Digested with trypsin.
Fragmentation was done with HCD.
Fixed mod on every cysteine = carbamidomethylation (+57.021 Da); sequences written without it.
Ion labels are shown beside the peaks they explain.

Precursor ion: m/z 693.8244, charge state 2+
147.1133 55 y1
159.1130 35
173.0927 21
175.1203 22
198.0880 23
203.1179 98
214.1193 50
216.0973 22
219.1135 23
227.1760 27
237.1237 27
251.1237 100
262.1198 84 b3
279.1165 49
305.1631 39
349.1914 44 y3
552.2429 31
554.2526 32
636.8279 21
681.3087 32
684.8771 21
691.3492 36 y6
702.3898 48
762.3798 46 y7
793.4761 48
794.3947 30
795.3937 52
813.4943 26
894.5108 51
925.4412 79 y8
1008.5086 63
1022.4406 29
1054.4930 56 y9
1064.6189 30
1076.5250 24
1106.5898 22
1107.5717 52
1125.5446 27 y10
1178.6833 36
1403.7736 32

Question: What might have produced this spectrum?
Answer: GGFAEYADNLMAK
Confidence in the match: 0.99